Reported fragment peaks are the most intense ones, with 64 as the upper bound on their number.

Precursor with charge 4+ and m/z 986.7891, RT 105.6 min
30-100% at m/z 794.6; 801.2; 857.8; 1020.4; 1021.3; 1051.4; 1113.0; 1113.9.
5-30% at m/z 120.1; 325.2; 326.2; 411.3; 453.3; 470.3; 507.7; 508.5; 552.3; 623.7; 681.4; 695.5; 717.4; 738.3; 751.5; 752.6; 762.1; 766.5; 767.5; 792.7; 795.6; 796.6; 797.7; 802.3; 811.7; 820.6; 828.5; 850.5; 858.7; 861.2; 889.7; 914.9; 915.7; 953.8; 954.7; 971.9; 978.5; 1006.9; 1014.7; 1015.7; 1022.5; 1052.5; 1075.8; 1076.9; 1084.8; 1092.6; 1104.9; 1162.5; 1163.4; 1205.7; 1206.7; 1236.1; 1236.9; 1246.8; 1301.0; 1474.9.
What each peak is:
801.2: y14(2+)
857.8: y15(2+)
914.9: y16(2+)
1020.4: y18(2+)
1113.0: y20(2+)
1162.5: y21(2+)
1236.1: y22(2+)
470.3: b4
695.5: b6
794.6: b7
1246.8: b11
1474.9: b13
738.3: b13(2+)
811.7: b14(2+)
861.2: b15(2+)
889.7: b16(2+)
953.8: b17(2+)
552.3: y5-H2O
453.3: b4-NH3
766.5: a7
120.1: immonium F
795.6: b7 M+1
Top candidate: ARELPQVPPEEVEFVGQPLDIPPLRPEDILGLPQR, high
Mods: none
Formula: C179H287N47O53
Theoretical neutral mass: 3943.1207 Da
Error: +1.7 ppm
Explained intensity: 54%
Bonds covered: 12 of 34
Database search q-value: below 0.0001
Protein: Uncharacterized protein (TGME49_293540, A0A125YQW3)
Order taken from the database: A1-L4, P5-Q6, P8-E11, V12-E13, P18-L19, P22-R35

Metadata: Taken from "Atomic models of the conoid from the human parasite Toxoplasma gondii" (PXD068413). organism=Toxoplasma gondii. The enzyme used for digestion was trypsin. The data come from Orbitrap Eclipse. Fragments were measured at unit resolution, so match them within 0.5 m/z.